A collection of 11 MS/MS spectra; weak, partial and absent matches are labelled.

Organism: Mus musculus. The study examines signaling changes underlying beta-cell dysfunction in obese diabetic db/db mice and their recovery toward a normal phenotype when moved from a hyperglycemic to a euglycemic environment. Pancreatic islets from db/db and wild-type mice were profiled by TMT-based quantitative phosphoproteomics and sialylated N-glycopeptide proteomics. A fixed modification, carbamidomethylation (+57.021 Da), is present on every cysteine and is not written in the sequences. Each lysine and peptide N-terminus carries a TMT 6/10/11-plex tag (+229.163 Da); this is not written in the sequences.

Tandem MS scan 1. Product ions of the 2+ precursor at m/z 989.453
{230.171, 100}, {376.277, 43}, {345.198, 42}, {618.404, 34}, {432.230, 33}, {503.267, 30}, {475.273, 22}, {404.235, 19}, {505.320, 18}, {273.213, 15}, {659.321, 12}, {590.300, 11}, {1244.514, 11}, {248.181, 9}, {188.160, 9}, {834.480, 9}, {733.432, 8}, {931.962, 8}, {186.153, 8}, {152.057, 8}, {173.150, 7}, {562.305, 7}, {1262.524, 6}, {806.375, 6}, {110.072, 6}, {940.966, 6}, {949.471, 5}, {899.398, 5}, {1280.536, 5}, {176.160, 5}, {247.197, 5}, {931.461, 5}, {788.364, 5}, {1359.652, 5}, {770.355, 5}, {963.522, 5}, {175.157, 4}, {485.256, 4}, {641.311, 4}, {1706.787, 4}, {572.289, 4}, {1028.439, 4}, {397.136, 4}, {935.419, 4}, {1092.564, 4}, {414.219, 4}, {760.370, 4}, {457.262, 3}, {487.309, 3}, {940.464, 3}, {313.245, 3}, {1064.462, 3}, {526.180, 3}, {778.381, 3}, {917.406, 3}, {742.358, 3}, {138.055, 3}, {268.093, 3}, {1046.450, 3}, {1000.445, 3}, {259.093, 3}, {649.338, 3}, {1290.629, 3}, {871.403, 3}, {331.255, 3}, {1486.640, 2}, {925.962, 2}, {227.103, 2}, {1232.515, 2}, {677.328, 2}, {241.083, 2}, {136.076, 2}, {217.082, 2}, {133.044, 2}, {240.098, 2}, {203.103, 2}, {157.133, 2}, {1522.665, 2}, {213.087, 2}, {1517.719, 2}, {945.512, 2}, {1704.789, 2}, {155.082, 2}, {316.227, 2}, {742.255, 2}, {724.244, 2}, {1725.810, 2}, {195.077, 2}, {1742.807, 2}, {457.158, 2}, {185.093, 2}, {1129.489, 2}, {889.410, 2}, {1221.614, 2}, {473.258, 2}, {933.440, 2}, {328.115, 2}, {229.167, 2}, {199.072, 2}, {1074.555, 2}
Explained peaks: y1 +K 376.277; y2 +E 505.320; y3 +L 618.404; y4 +D 733.432; y5 +T 834.480; y6 +E 963.522; y7 +E 1092.564; y8 +E 1221.614; b1 +D 345.198; b2 +S 432.230; b3 +A 503.267; b4 +S 590.300; y2-H2O 487.309; y6-H2O 945.512; y6-H2O²⁺ 473.258; y7-H2O 1074.555; y9-H3PO4 1290.629; b2-H2O 414.219; b3-H2O 485.256; b4-H2O 572.289; b5-H3PO4 659.321; b6-H3PO4 788.364; b7-H3PO4 917.406; b8-H3PO4 1046.450; b10-H3PO4 1262.524; a2 404.235; a3 475.273; a4 562.305; parent-H3PO4²⁺ 940.464; internal-TD-H2O 199.072; internal-TD 217.082; internal-EE-H2O 241.083; internal-EE 259.093; intact tag 230.171; parent-H3PO4²⁺ iso1 940.966
Best candidate: DSASS(ph)EEETDLEK 90%

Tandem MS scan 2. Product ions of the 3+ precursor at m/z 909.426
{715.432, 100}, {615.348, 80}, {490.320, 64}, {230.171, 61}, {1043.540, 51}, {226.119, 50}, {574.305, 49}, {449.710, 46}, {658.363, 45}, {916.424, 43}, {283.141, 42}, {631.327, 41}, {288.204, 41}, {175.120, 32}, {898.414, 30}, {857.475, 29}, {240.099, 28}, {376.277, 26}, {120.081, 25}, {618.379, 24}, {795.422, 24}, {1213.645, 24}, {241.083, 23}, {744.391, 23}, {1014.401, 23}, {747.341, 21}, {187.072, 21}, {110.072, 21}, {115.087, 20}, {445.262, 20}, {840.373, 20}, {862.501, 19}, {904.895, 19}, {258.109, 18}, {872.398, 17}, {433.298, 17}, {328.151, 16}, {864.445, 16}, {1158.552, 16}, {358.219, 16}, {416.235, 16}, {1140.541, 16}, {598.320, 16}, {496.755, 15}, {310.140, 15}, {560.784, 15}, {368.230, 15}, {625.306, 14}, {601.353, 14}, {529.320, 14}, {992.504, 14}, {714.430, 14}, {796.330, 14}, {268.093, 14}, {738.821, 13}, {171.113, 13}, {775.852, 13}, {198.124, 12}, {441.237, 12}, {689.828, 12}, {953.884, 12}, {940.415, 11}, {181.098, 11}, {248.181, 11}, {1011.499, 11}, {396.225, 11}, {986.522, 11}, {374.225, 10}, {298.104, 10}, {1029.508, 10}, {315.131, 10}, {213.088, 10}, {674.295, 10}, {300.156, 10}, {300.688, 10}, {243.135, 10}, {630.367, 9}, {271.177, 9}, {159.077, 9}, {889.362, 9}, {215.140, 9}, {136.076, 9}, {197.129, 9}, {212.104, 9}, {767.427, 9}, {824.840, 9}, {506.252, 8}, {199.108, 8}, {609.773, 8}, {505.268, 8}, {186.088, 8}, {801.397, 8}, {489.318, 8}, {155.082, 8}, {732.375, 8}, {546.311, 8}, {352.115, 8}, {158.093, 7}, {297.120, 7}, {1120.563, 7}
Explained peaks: y1 +R 175.120; y2 +I 288.204; y5 +PTE 615.348; y6 +E 744.391; y7 +I 857.475; y8 +E 986.522; y9 +G 1043.540; y11 +GL 1213.645; b2 +GS 374.225; b3 +A 445.262; b4 +E 574.305; b5 +G 631.327; b6 +T 732.375; b8 +S(ph)D 1014.401; y1-NH3 158.093; y2-NH3 271.177; y5-NH3 598.320; b7-H3PO4 801.397; b8-H3PO4 916.424; b9-H3PO4 1029.508; b10-H3PO4 1158.552; a4 546.311; internal-AEG-H2O 240.099; internal-AEG 258.109; internal-QEG-H2O 297.120; internal-EGL 300.156; internal-EPT-H2O 310.140; internal-QEG 315.131; internal-EPT 328.151; internal-IEPT 441.237; intact tag 230.171
Best candidate: GSAEGTS(ph)DLEQEGLGEIEPTEIR 90%; else GSAEGT(ph)SDLEQEGLGEIEPTEIR 5%
Same sequence; the site is what is uncertain.

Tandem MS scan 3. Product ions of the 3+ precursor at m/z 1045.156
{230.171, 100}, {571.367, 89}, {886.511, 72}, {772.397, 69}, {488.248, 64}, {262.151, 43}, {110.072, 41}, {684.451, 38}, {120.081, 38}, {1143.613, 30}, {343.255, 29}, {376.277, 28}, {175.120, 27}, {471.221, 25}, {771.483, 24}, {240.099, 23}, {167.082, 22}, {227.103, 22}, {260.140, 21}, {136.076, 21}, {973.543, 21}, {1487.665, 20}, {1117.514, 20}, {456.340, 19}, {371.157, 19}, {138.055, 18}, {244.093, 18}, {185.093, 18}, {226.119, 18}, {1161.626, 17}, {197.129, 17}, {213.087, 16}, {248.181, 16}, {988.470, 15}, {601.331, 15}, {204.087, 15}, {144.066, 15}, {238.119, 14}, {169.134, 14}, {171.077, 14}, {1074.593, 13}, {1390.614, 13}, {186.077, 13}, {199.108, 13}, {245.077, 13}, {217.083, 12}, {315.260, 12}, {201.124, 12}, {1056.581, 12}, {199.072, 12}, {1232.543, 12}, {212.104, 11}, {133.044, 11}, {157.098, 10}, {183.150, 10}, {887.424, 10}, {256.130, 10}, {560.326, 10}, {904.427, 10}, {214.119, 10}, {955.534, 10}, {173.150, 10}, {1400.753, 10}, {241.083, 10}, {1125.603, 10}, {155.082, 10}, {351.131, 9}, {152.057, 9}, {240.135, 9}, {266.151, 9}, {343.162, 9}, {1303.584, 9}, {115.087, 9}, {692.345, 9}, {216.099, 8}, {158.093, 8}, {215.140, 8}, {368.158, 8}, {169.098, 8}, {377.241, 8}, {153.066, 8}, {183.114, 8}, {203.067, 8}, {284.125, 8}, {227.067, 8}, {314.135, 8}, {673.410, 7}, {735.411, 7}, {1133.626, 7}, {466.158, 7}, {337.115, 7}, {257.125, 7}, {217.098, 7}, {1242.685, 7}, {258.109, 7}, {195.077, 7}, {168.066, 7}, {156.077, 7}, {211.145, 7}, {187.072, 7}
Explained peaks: no assignments
Best candidate: none found

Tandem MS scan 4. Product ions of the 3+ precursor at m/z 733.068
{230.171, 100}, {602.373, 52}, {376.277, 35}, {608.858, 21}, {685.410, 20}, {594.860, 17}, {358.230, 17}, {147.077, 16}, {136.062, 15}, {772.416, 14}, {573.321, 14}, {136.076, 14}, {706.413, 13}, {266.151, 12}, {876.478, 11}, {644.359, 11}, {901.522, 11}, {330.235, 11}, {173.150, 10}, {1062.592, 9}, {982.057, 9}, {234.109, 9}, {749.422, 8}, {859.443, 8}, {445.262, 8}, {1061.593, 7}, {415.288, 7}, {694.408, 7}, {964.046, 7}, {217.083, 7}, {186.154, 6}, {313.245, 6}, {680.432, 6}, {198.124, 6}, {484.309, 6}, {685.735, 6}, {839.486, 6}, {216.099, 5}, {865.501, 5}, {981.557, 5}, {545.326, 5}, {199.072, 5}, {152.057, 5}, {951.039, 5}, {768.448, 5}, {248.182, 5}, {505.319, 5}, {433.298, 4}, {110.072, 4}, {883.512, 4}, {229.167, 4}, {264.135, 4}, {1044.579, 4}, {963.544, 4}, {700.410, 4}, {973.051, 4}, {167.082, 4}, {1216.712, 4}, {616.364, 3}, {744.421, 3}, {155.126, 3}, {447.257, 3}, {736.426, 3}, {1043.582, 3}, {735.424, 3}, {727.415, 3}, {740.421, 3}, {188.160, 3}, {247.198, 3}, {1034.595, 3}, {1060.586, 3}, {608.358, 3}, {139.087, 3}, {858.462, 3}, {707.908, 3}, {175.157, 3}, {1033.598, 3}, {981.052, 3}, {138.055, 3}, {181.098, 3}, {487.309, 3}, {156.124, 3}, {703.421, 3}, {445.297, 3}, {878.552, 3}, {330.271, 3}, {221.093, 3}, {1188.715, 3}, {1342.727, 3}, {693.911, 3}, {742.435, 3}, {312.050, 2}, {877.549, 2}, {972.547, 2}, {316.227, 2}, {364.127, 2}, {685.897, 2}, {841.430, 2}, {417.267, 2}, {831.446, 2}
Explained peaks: y1 +K 376.277; y2 +E 505.319; y3 +P 602.373; b1 +Q 358.230; b2 +S 445.262; b3 +Q 573.321; b4 +A 644.359; b5 +Q 772.416; b6 +S 859.443; b7 +K 1216.712; b7²⁺ 608.858; b9²⁺ +PT 707.908; y2-H2O 487.309; y4-H3PO4 685.410; y6-H3PO4 883.512; b10-H3PO4²⁺ 749.422; a1 330.235; a2 417.267; a3 545.326; a4 616.364; a5 744.421; a6 831.446; a7 1188.715; parent-H3PO4³⁺ 700.410; intact tag 230.171
Best candidate: QSQAQSKPTT(ph)PEK 80%; else QSQAQSKPT(ph)TPEK 15%
Same sequence; the site is what is uncertain.

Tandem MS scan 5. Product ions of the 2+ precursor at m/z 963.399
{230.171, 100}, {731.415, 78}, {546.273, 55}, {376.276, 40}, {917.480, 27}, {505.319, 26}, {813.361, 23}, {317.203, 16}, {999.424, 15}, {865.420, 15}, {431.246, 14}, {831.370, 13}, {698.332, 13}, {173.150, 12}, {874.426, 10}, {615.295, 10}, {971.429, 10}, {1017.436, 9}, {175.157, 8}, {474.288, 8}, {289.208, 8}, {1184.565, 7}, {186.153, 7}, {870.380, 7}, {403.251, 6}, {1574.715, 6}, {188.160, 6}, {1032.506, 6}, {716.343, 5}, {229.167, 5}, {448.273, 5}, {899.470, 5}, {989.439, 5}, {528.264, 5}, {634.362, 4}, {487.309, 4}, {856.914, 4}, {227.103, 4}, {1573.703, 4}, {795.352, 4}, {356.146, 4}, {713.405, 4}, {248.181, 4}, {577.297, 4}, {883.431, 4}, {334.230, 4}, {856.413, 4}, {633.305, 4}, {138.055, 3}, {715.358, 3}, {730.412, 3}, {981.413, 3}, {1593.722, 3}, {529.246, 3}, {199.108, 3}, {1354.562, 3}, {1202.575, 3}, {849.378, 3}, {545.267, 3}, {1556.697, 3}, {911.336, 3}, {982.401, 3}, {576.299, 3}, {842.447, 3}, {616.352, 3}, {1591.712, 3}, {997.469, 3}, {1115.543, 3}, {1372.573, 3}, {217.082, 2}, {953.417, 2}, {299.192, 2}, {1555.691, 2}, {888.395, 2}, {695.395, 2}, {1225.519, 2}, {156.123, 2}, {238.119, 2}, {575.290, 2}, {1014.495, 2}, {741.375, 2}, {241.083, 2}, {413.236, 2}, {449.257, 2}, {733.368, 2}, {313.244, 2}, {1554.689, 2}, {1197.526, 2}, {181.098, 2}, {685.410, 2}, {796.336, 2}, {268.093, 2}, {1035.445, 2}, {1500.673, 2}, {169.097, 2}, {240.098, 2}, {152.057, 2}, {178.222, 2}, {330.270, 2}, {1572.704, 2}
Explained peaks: y1 +K 376.276; y2 +E 505.319; y3 +E 634.362; y4 +P 731.415; y6 +GE 917.480; y7 +D 1032.506; b1 +S 317.203; b2 +N 431.246; b3 +D 546.273; y2-H2O 487.309; y3-H2O 616.352; y4-H2O 713.405; y5-H2O 842.447; y6-H2O 899.470; y7-H2O 1014.495; y8-H3PO4 1115.543; b2-H2O 413.236; b3-H2O 528.264; b3-NH3 529.246; b4-H3PO4 615.295; b6-H3PO4 911.336; a1 289.208; a2 403.251; internal-EP-CO 199.108; internal-EP 227.103; internal-EPE 356.146; intact tag 230.171
Best candidate: SNDS(ph)T(ph)DGEPEEK 99%

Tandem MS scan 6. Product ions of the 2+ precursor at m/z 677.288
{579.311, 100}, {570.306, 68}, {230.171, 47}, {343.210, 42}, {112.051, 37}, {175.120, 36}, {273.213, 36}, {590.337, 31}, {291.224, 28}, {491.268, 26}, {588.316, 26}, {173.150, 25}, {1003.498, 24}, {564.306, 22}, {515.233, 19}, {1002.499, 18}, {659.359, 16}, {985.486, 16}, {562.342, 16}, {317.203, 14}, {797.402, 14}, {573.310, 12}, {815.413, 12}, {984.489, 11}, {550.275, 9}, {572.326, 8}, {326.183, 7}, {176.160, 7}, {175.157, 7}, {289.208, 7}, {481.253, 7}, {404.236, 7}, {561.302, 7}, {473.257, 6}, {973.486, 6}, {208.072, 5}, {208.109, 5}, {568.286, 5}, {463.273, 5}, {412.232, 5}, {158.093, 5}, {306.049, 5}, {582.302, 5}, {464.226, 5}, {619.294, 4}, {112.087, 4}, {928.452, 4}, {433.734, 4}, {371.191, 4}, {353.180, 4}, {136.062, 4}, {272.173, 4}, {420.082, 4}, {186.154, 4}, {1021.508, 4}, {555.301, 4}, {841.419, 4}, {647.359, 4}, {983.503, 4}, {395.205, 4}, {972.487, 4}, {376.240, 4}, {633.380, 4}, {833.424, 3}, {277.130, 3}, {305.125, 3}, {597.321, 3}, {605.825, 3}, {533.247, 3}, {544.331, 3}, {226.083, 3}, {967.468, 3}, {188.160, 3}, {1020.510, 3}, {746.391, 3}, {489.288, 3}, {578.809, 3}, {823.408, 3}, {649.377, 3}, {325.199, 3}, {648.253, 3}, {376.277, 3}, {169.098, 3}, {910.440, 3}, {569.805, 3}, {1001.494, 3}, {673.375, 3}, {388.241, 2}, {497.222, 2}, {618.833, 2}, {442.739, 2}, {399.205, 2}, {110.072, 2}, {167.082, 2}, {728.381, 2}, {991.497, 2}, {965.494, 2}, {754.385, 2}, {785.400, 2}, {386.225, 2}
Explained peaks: y1 +R 175.120; y3 +PA 343.210; b1 +S 317.203; b2 +S 404.236; b3 +S 491.268; b4 +V 590.337; y1-NH3 158.093; y3-H2O 325.199; y3-NH3 326.183; y4-H3PO4 412.232; b2-H2O 386.225; b3-H2O 473.257; b4-H2O 572.326; b5-H3PO4 659.359; b6-H3PO4 746.391; a1 289.208; a2 376.240; a3 463.273; a4 562.342; immonium R-NH3 112.087; intact tag 230.171
Best candidate: SSSVS(ph)SS(ph)PAR 65%; else SSSVSS(ph)S(ph)PAR 30%
Same sequence; the site is what is uncertain.

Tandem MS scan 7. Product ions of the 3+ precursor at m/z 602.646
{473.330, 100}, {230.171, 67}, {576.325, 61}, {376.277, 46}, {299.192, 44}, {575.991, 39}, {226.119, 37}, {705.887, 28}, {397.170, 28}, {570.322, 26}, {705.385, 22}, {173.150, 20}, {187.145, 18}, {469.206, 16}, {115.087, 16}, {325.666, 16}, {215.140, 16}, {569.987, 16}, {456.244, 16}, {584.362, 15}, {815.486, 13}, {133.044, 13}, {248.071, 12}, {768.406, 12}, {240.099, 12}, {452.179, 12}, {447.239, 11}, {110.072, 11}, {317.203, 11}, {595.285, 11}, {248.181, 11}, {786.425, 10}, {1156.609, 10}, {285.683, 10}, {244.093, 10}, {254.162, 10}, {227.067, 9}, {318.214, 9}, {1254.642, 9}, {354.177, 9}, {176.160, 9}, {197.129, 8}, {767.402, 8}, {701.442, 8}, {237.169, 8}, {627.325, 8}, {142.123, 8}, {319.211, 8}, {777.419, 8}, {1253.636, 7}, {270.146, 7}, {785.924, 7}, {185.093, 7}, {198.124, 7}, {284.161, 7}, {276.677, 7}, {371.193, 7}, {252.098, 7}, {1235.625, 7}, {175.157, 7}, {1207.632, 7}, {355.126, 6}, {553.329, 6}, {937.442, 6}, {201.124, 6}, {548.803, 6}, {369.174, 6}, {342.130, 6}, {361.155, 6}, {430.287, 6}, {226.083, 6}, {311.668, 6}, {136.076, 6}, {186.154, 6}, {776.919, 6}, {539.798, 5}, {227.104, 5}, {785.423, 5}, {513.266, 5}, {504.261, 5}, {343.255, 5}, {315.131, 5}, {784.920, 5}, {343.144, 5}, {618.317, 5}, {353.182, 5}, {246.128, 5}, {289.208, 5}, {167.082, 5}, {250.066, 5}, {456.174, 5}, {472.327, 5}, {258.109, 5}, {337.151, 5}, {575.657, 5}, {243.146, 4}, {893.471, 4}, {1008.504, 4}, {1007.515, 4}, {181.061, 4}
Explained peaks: y1 +K 376.277; y2 +P 473.330; y2²⁺ 237.169; y4 +VE 701.442; y5 +N 815.486; y8 +PED 1156.609; y10²⁺ +PR 705.385; b1 +S(ph) 397.170; b3²⁺ +PR 325.666; y3-H2O 584.362; b3-H3PO4²⁺ 276.677; b6-H3PO4 893.471; b6-H3PO4²⁺ 447.239; b7-H3PO4 1007.515; b7-H3PO4²⁺ 504.261; b9-H3PO4 1235.625; b9-H3PO4²⁺ 618.317; a1 369.174; parent-H3PO4³⁺ 569.987; internal-PED 342.130; internal-PEDN 456.174; internal-PRPED 595.285; intact tag 230.171; parent-H3PO4³⁺ iso1 570.322; y10²⁺ iso1 705.887; b7-H3PO4 iso1 1008.504
Best candidate: S(ph)PRPEDNVEPK 99%

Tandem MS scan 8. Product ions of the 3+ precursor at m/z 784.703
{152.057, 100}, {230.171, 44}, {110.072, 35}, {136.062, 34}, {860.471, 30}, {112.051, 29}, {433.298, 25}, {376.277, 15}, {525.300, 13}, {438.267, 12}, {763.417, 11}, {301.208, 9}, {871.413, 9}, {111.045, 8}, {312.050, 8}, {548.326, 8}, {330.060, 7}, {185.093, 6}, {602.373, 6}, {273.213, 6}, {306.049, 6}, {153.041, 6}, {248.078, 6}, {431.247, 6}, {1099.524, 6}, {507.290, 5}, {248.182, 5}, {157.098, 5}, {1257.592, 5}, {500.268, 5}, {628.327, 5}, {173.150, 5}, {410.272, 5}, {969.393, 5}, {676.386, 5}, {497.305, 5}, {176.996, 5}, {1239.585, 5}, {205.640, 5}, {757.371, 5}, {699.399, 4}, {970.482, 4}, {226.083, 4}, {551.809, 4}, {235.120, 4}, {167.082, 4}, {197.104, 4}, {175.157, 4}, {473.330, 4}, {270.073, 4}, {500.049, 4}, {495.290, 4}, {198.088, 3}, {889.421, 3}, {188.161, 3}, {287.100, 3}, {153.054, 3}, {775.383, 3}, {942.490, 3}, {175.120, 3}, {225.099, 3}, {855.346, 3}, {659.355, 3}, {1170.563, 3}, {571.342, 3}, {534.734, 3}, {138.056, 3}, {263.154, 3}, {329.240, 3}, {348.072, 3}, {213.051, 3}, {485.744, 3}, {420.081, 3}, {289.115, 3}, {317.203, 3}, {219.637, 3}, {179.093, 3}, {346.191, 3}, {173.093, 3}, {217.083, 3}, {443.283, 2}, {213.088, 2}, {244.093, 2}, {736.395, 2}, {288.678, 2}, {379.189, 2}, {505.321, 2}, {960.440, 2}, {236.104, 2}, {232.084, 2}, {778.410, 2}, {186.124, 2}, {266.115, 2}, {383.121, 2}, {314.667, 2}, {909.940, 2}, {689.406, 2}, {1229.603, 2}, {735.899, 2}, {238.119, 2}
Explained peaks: y1 +K 376.277; y2 +G 433.298; y3 +D 548.326; y4 +Q 676.386; y5 +S 763.417; y6 +P 860.471; b1 +S 317.203; b2 +N 431.247; b5 +S(ph)QE 855.346; b6 +N 969.393; y4-NH3 659.355; b3-H3PO4 500.268; b4-H3PO4 628.327; b5-H3PO4 757.371; b6-H3PO4 871.413; b7-H3PO4 970.482; b8-H3PO4 1099.524; b9-H3PO4 1170.563; b10-H3PO4 1257.592; immonium H 110.072; intact tag 230.171
Best candidate: SNS(ph)QENVEASHPSQDGK 98%

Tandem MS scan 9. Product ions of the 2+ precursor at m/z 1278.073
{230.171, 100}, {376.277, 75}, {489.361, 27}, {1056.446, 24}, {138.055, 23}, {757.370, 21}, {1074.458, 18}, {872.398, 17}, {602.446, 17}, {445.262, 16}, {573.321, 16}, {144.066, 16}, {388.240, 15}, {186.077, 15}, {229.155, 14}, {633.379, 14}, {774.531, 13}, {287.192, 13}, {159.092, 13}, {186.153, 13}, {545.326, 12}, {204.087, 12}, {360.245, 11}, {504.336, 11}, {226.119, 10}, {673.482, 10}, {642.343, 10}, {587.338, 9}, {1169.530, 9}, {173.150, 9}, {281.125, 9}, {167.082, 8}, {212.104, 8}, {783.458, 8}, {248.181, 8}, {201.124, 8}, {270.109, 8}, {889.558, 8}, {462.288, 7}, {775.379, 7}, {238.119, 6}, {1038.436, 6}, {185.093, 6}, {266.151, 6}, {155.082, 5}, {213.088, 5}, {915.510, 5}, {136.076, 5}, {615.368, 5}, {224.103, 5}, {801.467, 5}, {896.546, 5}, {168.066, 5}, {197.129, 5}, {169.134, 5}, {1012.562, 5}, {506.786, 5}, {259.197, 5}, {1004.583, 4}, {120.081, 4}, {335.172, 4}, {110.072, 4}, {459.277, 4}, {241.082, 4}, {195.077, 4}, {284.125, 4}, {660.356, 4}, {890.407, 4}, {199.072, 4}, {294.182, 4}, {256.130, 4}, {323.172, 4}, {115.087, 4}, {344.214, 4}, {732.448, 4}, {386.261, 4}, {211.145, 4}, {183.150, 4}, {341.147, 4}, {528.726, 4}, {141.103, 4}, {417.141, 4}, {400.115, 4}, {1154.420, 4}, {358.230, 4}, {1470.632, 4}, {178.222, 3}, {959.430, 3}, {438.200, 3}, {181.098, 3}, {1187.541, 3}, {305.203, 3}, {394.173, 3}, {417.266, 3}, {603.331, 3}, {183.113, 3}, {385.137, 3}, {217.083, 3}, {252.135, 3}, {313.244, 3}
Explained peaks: y1 +K 376.277; y2 +I 489.361; y3 +L 602.446; y4 +A 673.482; y5 +T 774.531; y6 +D 889.558; y7 +D 1004.583; b1 +G 287.192; b2 +T 388.240; b3 +G 445.262; b4 +Q 573.321; b5-H3PO4 642.343; b6-H3PO4 757.370; b7-H3PO4 872.398; b9-H3PO4 1154.420; a1 259.197; a2 360.245; a3 417.266; a4 545.326; internal-WDD 417.141; immonium W 159.092; intact tag 230.171
Best candidate: GTGQS(ph)DDS(ph)DIWDDTALIK 75%; else GTGQSDDS(ph)DIWDDT(ph)ALIK 25%
Same sequence; the site is what is uncertain.

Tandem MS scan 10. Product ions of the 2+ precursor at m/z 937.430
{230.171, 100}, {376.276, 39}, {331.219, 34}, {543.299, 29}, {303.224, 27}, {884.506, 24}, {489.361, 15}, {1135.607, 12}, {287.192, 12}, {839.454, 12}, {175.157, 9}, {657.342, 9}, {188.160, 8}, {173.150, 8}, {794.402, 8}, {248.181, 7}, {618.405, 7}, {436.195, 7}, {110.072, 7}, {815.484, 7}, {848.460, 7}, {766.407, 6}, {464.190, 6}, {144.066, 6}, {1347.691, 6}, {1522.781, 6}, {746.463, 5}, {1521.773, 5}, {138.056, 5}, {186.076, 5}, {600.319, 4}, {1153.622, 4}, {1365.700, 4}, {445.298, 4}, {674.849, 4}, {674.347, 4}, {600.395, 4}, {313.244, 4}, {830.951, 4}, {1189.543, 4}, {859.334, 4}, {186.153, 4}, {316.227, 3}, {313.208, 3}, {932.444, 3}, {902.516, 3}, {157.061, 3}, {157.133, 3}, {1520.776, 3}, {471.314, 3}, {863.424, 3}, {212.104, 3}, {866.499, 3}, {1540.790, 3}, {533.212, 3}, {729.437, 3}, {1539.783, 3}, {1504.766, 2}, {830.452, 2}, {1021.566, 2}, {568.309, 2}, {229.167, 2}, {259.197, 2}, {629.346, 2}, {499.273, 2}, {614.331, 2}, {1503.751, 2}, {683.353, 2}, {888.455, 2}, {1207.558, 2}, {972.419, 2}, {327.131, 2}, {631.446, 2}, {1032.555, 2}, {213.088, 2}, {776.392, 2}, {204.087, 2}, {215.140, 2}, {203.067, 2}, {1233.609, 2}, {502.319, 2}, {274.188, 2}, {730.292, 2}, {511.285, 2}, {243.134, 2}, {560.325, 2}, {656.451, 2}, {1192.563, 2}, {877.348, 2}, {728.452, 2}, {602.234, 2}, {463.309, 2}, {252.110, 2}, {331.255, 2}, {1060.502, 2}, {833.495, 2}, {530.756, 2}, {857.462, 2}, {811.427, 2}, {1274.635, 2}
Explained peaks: y1 +K 376.276; y2 +I 489.361; y3 +E 618.405; y4 +Q 746.463; b1 +T 331.219; b3 +PD 543.299; b4 +G 600.319; b5 +G 657.342; b6 +H 794.402; y3-H2O 600.395; y4-H2O 728.452; y4-NH3 729.437; y5-H3PO4 815.484; b6-H2O 776.392; b7-H3PO4 863.424; a1 303.224; a5 629.346; a6 766.407; internal-GGH 252.110; internal-PDGG 327.131; internal-PDGGH 464.190; immonium H 110.072; intact tag 230.171
Best candidate: TPDGGHS(ph)S(ph)QEIK 99%

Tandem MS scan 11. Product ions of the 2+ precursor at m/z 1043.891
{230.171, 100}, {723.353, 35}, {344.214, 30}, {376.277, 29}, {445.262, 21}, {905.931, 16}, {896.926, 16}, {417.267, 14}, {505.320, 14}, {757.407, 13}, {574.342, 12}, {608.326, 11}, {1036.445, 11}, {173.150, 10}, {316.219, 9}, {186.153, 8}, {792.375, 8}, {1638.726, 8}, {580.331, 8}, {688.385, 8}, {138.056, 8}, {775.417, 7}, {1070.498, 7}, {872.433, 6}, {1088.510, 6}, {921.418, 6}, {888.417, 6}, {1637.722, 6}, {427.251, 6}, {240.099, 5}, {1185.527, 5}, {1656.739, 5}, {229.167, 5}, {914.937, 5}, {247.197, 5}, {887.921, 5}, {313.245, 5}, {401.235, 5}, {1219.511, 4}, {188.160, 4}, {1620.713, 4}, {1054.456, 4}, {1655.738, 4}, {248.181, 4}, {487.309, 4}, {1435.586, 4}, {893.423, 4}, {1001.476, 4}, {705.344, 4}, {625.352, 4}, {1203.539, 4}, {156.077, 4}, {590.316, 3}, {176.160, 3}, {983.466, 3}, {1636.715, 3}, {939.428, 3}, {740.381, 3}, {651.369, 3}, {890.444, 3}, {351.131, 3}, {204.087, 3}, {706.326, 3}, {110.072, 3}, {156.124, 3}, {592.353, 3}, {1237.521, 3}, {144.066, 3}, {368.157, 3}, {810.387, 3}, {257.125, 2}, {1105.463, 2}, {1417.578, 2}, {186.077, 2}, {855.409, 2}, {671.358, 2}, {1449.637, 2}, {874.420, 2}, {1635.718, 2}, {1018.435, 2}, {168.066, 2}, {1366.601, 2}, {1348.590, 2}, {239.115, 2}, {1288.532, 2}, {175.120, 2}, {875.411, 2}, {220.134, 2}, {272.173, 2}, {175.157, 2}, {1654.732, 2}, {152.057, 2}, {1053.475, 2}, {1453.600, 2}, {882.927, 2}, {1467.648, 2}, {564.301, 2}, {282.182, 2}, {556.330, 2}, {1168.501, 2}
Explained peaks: y1 +K 376.277; y2 +E 505.320; b1 +N 344.214; b2 +T 445.262; b3 +Y 608.326; b4 +D 723.353; y2-H2O 487.309; y3-H3PO4 574.342; y4-H3PO4 688.385; b2-H2O 427.251; b3-H2O 590.316; b4-H2O 705.344; b4-NH3 706.326; b5-H3PO4 792.375; b6-H3PO4 921.418; b7-H3PO4 1036.445; a1 316.219; a2 417.267; a3 580.331; intact tag 230.171
Best candidate: NTYDS(ph)EDS(ph)NS(ph)EK 99%